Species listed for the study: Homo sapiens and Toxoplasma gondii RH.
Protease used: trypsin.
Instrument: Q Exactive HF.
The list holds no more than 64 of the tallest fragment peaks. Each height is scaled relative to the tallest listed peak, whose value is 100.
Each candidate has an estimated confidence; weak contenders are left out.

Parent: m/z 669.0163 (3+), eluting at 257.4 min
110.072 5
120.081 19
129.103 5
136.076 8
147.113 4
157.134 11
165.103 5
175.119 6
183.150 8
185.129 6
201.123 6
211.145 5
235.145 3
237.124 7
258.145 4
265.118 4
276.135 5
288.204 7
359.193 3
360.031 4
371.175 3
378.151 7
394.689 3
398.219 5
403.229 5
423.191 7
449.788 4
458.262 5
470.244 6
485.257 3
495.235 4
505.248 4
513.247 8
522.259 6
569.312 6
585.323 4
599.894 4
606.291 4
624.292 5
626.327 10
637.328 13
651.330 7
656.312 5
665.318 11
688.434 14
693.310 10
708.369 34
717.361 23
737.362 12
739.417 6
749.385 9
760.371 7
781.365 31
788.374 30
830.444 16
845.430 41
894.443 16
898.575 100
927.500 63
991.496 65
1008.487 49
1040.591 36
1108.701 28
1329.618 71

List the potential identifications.
FQEVFHLLPLC[Carbamidomethyl]VVM[Oxidation]EK
Assignment confidence: confident
Close rivals: n/a

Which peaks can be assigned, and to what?
110.072 imm. H, 120.081 imm. F, 129.103 y1-H2O, 147.113 y1, 258.145 y2-H2O, 276.135 b2, 359.193 y3-CH4SO, 371.175 int. PLC[Carbamidomethyl], 394.689 b6^2, 398.219 int. FHL, 423.191 y3, 458.262 y4-CH4SO, 470.244 int. PLC[Carbamidomethyl]V, 513.247 int. EVFH, 522.259 y4, 569.312 int. PLC[Carbamidomethyl]VV, 717.361 y6-CH4SO, 781.365 y6, 788.374 b6, 830.444 y7-CH4SO, 894.443 y7, 927.500 y8-CH4SO, 991.496 y8

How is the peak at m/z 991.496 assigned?
m/z 991.496 corresponds to y8, i.e. the last 8 residues (PLCVVMEK), charge 1+.

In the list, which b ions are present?
b2 and b6.

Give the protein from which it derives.
Serine/threonine-protein phosphatase (BN1205_000500, A0A125YM36, Toxoplasma gondii), residues 368 to 383.

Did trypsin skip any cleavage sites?
No.